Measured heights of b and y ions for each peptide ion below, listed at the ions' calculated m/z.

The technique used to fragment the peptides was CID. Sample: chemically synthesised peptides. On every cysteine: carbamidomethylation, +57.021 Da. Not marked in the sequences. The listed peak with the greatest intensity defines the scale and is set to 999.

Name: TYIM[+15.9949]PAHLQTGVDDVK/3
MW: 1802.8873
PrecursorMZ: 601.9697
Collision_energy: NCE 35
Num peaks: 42
181.108 3 y3++
246.181 186 y2+
265.118 536 b2+
288.155 3 y5++
361.208 36 y3+
367.190 6 y7++
378.202 142 b3+
415.697 8 b7++
431.219 6 y8++
472.239 11 b8++
476.235 20 y4+
525.238 233 b4+
536.268 42 b9++
556.291 50 y10++
575.304 60 y5+
586.792 29 b10++
591.809 20 y11++
615.303 12 b11++
622.291 5 b5+
632.325 62 y6+
640.336 824 y12++
664.837 36 b12++
693.328 15 b6+
713.853 999 y13++
722.350 26 b13++
733.373 75 y7+
779.864 484 b14++
829.398 13 b15++
830.387 33 b7+
851.927 130 y15++
861.431 27 y8+
943.471 8 b8+
974.515 22 y9+
1071.529 18 b9+
1111.574 12 y10+
1172.577 5 b10+
1182.611 16 y11+
1229.598 1 b11+
1279.664 44 y12+
1328.667 1 b12+
1426.699 1 y13+
1558.721 1 b14+

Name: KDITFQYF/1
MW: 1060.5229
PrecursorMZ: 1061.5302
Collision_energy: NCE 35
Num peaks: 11
329.150 6 y2+
357.213 37 b3+
457.208 36 y3+
458.261 53 b4+
604.277 23 y4+
605.329 263 b5+
705.324 45 y5+
733.388 395 b6+
818.408 33 y6+
896.451 999 b7+
933.435 10 y7+

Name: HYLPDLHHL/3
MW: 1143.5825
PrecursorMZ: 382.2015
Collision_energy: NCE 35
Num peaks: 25
132.102 33 y1+
136.078 5 immonium Y
203.614 42 y3++
256.137 18 b4++
260.156 999 y4++
269.161 75 y2+
301.130 93 b2+
313.650 8 b5++
317.669 5 y5++
366.195 86 y6++
370.192 46 b6++
406.220 226 y3+
414.214 230 b3+
422.737 44 y7++
438.722 29 b7++
504.269 34 y8++
507.251 266 b8++
511.266 1 b4+
519.304 73 y4+
626.293 390 b5+
634.331 46 y5+
731.383 32 y6+
739.377 16 b6+
844.468 1 y7+
876.436 29 b7+

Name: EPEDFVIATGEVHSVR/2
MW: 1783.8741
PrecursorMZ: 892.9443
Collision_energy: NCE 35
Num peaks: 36
274.187 7 y2+
356.145 3 b3+
361.219 52 y3+
471.172 9 b4+
478.251 1 y9++
498.278 109 y4+
534.793 11 y10++
584.328 12 y11++
597.347 83 y5+
618.241 26 b5+
657.862 119 y12++
712.838 3 b13++
715.375 43 y13++
717.309 81 b6+
726.389 52 y6+
756.354 9 b14++
779.897 34 y14++
783.411 279 y7+
805.888 9 b15++
828.423 129 y15++
830.393 115 b7+
884.458 999 y8+
901.430 16 b8+
955.496 543 y9+
1002.478 32 b9+
1059.499 8 b10+
1068.580 406 y10+
1167.648 120 y11+
1188.542 20 b11+
1287.610 21 b12+
1314.716 39 y12+
1424.669 40 b13+
1429.743 10 y13+
1511.701 4 b14+
1558.786 5 y14+
1610.770 21 b15+

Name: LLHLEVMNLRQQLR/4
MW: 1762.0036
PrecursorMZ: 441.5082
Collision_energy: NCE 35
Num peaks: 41
144.605 1 y2++
175.119 8 y1+
227.175 9 b2+
234.145 6 y5+++
239.163 4 b4++
271.840 4 y6+++
288.203 9 y2+
303.684 57 b5++
309.854 23 y7+++
350.714 63 y5++
353.534 173 y8+++
364.234 46 b3+
386.557 51 y9+++
407.238 177 b10+++
407.256 177 y6++
416.262 8 y3+
418.739 51 b7++
429.571 29 y10+++
464.278 999 y7++
467.266 49 y11+++
475.760 17 b8++
477.318 12 b4+
492.610 3 b12+++
512.952 194 y12+++
529.798 607 y8++
530.305 607 b13+++
532.302 13 b9++
579.332 127 y9++
606.361 123 b5+
610.353 4 b10++
643.854 42 y10++
674.382 4 b11++
700.396 60 y11++
700.421 60 y5+
705.429 172 b6+
738.411 8 b12++
768.925 2 y12++
813.505 1 y6+
825.467 1 y13++
836.470 11 b7+
950.513 4 b8+